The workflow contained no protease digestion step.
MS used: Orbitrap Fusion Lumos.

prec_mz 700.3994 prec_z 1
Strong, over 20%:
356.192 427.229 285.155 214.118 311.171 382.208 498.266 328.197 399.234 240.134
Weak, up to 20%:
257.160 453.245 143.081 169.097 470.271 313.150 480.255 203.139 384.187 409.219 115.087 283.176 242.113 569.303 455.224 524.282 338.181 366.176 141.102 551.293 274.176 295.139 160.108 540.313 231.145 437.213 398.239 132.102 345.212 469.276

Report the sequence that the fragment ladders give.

The 1+ precursor ion, m/z 700.3994, has neutral mass 699.392 Da.

y ladder, starting at 19.018 for water plus a proton, read from the C-terminus:
y1 132.102: +113.084 = L/I
y2 203.139: +71.037 = A
y3 274.176: +71.037 = A
y4 345.212: +71.036 = A
Gap between the last y ion and the whole peptide (MH+): 355.19 = a stretch that the mass alone does not identify

b ions, from the N-terminus, starting at a proton (1.007):
b2 143.081: +142.074 = possibly A + A
b3 214.118: +71.037 = A
b4 285.155: +71.037 = A
b5 356.192: +71.037 = A
b6 427.229: +71.037 = A
b7 498.266: +71.037 = A
b8 569.303: +71.037 = A
Difference between MH+ less water and the last b ion: 113.09 = L/I

So far the sequence reads [gap 142.074]AAAAAAL, with masses in place of the unread parts. L is written for L/I.

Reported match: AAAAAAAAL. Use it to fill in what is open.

142.074: AA, 142.074 by calculation
Peptide mass: 699.392 Da (calculated).

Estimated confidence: 95%
Fragment assignments:
a2	115.087
y1	132.102
b2	143.081
y2	203.139
b3	214.118
a4	257.160
y3	274.176
b4	285.155
a5	328.197
b5-H2O	338.181
y4	345.212
b5	356.192
a6	399.234
b6-H2O	409.219
b6	427.229
a7	470.271
b7-H2O	480.255
b7	498.266
b8-H2O	551.293
b8	569.303